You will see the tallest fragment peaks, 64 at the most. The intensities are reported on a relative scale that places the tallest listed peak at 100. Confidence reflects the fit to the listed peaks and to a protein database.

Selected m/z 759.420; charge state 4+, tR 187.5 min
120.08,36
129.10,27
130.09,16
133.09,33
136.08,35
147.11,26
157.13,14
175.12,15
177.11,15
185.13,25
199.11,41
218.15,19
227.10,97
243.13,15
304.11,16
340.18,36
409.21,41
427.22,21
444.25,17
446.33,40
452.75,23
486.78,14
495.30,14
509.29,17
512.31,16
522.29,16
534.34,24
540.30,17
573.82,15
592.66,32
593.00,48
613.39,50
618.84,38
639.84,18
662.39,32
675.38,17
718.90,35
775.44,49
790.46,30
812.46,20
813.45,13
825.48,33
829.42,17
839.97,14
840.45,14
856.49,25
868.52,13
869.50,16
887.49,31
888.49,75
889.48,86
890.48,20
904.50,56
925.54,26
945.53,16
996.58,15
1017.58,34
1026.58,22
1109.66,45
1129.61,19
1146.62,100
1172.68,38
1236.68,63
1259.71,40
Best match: GLLHLQQNIEIPEISLPIHPM[+15.9949]ITNVAK, firm
Modifications: oxidation on M21
Elemental formula: C137H228N36O39S
Calculated mass: 3033.6685 Da
Protein match: Cytoplasmic dynein 1 heavy chain 1 (DYNC1H1, Q14204)
Species: Homo sapiens
Precursor neutral mass: 3033.651 Da
Residues the ladder does not order: G1-L5, P17-H19, P20-V25
Peaks accounted for:
120.08,36 "unassigned"
129.10,27 "y1-H2O"
130.09,16 "y1-NH3"
133.09,33 "unassigned"
136.08,35 "unassigned"
147.11,26 "y1"
157.13,14 "unassigned"
175.12,15 "unassigned"
177.11,15 "unassigned"
185.13,25 "unassigned"
199.11,41 "internal PE-CO"
218.15,19 "y2"
227.10,97 "internal PE"
243.13,15 "internal IE"
304.11,16 "unassigned"
340.18,36 "internal EIP"
409.21,41 "unassigned"
427.22,21 "internal PEIS"
444.25,17 "unassigned"
446.33,40 "unassigned"
452.75,23 "b8++"
486.78,14 "unassigned"
495.30,14 "unassigned"
509.29,17 "b9++"
512.31,16 "unassigned"
522.29,16 "unassigned"
534.34,24 "b5"
540.30,17 "internal PEISL"
573.82,15 "b10++"
592.66,32 "y16+++"
593.00,48 "y16+++ 13C"
613.39,50 "unassigned"
618.84,38 "y11++"
639.84,18 "unassigned"
662.39,32 "b6"
675.38,17 "y12++"
718.90,35 "y13++"
775.44,49 "y14++"
790.46,30 "b7"
812.46,20 "unassigned"
813.45,13 "unassigned"
825.48,33 "y8-CH4SO"
829.42,17 "unassigned"
839.97,14 "y15++"
840.45,14 "unassigned"
856.49,25 "y16-CH4SO++"
868.52,13 "unassigned"
869.50,16 "unassigned"
887.49,31 "unassigned"
888.49,75 "y16++"
889.48,86 "y8"
890.48,20 "unassigned"
904.50,56 "b8"
925.54,26 "unassigned"
945.53,16 "unassigned"
996.58,15 "unassigned"
1017.58,34 "b9"
1026.58,22 "unassigned"
1109.66,45 "unassigned"
1129.61,19 "unassigned"
1146.62,100 "b10"
1172.68,38 "y11-CH4SO"
1236.68,63 "y11"
1259.71,40 "b11"

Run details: The sample analysed here came from Homo sapiens. The sample: run type: fraction series; strain: HEK293; material: cells; dose: 250 µg peptide; fraction: 05. Fragmentation type: HCD.